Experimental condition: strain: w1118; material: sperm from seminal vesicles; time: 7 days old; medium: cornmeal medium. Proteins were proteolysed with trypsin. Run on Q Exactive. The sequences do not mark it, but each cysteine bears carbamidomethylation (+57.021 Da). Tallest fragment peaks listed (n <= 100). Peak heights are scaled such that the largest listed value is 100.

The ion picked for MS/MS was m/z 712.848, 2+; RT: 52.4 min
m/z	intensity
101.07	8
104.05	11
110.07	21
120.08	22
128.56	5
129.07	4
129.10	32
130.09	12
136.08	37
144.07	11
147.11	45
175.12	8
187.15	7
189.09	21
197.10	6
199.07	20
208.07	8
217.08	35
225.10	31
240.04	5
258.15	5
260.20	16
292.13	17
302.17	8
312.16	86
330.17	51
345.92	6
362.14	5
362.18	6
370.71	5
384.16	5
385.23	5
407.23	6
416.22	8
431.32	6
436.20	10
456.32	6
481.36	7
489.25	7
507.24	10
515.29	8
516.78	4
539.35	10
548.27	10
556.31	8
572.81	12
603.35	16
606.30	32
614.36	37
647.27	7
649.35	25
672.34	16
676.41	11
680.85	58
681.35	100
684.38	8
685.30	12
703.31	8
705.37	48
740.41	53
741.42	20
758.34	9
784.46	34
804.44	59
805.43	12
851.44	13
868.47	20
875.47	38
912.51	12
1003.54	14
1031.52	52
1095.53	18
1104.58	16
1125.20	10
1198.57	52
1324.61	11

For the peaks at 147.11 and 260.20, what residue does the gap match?
The two peaks differ by 113.09; this matches leucine or isoleucine (L/I), residue mass 113.08.

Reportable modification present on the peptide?
Yes, it carries oxidation on M7 and oxidation on M9.

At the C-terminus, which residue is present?
Lysine (K).

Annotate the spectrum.
147.11 y1, 260.20 y2, 407.23 y3, 1095.53 y8, 548.27 y8++, 217.08 b2, 330.17 b3, 758.34 b6, 129.10 y1-H2O, 130.09 y1-NH3, 456.32 y4-CH4SO, 603.35 y5-CH4SO, 740.41 y6-CH4SO, 868.47 y7-CH4SO, 199.07 b2-H2O, 312.16 b3-H2O, 189.09 a2, 302.17 a3, 680.85 prec-CH4SO++, 101.07 imm(Q), 104.05 imm(M), 110.07 imm(H), 136.08 imm(Y)

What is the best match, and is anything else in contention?
DTLYQHM[Oxidation]LM[Oxidation]IK
Posterior probability: 99%

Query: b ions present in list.
b2, b3 and b6.

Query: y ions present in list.
y1, y2, y3 and y8.